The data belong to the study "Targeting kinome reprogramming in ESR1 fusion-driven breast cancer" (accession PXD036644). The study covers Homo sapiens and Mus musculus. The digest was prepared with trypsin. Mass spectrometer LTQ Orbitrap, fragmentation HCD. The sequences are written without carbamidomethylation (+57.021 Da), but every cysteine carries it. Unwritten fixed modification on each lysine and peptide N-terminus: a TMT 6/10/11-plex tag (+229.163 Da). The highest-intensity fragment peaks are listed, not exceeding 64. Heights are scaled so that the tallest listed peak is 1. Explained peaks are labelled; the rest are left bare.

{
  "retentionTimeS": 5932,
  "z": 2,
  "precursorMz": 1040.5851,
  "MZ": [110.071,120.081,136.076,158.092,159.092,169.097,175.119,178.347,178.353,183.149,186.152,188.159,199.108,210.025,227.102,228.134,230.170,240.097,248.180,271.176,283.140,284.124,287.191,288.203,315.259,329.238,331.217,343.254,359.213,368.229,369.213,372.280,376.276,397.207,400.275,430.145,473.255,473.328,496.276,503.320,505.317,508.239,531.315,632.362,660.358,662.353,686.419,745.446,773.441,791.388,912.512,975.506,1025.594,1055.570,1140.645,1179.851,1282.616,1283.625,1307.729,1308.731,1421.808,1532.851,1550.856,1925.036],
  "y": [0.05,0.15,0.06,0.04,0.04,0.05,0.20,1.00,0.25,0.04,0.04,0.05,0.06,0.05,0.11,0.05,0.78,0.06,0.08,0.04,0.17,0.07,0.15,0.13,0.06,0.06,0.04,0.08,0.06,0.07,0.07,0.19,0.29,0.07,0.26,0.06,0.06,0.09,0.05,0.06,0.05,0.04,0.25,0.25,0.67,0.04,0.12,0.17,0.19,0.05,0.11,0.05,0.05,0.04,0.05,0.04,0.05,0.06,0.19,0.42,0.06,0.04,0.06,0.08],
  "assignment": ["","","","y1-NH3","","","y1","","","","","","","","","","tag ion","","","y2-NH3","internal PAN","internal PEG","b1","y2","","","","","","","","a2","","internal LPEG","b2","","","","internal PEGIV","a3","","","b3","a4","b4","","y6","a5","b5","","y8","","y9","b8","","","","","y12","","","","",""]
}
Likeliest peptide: GLMEIPANLPEGIVEIR
Conf.: confident, 99%
Calculated mass: 2079.1601 Da; Precursor mass error: -2.1 ppm; Cleavages seen: 10 of 16; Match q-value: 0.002; From protein: Slit homolog 3 protein (SLIT3, O75094); Measured neutral mass: 2079.156 Da